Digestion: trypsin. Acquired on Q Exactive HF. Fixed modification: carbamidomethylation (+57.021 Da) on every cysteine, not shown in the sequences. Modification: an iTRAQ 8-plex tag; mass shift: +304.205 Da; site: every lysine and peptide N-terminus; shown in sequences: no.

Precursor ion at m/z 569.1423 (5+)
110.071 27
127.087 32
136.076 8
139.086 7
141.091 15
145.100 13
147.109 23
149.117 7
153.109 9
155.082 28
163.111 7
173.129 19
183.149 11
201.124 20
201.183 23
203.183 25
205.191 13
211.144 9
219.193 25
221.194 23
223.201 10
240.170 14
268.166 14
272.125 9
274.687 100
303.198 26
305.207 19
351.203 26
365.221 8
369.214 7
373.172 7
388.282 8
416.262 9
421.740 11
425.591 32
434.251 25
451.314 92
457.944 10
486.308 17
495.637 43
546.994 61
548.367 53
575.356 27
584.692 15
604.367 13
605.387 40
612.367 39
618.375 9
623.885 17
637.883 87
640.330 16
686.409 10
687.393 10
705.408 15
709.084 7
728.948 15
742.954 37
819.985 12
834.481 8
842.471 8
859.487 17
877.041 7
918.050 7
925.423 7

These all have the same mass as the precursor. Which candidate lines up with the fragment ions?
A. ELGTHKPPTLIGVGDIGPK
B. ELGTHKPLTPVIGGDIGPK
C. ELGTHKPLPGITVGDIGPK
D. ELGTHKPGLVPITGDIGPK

Option C. Series b and y, matched ions: 15 for A, 16 for B, 20 for C and 14 for D.

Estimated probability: 99%
Fragment assignments: 451.31 is y1+ | 548.37 is y2+ | 274.69 is y2++ | 605.39 is y3+ | 303.20 is y3++ | 434.25 is b1+ | 604.37 is b3+ | 705.41 is b4+ | 842.47 is b5+ | 421.74 is b5++ | 637.88 is b6++ | 425.59 is b6+++ | 686.41 is b7++ | 457.94 is b7+++ | 742.95 is b8++ | 495.64 is b8+++ | 819.99 is b10++ | 546.99 is b10+++ | 584.69 is b11+++ | 618.38 is b12+++ | 687.39 is b4-H2O+ | 918.05 is b12-H2O++ | 127.09 is PG-CO internal | 155.08 is PG internal | 183.15 is PL-CO internal | 211.14 is PL internal | 268.17 is LPG internal | 272.13 is VGD internal | 369.21 is PGIT internal | 373.17 is TVGD internal | 110.07 is imm. H